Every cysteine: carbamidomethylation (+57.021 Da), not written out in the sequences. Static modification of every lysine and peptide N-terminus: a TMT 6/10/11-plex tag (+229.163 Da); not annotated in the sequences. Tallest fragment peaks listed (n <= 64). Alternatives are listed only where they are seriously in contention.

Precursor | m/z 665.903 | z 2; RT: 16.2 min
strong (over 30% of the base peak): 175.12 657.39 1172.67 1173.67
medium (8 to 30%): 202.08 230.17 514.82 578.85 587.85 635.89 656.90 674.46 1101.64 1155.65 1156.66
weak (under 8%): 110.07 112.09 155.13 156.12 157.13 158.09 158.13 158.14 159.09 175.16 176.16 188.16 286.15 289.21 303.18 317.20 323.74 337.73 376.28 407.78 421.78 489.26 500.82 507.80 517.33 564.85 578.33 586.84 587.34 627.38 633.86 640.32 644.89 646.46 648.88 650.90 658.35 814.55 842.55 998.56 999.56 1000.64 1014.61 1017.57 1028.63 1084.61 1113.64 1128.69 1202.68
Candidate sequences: {"SKPAWQR": 0.90}
PTMs: only the fixed ones
Formula: C55[13C]8H101N15[15N]2O14
Explained peaks: y1 175.12, y2 303.18, y3 489.26, y6 1014.61, y6++ 507.80, b1 317.20, b2 674.46, b4 842.55, b4++ 421.78, b5 1028.63, b5++ 514.82, b6++ 578.85, y1-NH3 158.09, y2-NH3 286.15, y5-NH3 640.32, a1 289.21, a2 646.46, a4 814.55, parent-H2O++ 656.90, parent-NH3++ 657.39, Imm-R-NH3 112.09, Imm-W 159.09, cleaved tag 230.17

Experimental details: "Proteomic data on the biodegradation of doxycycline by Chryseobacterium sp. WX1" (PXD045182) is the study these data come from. The sample was sourced from Chryseobacterium sp. P567. Sample details: strain: WX1; material: cells; time: 24 h; medium: doxycycline degradation medium. The digest was prepared with trypsin. Fragmentation by HCD; spectra measured on Orbitrap Exploris 480.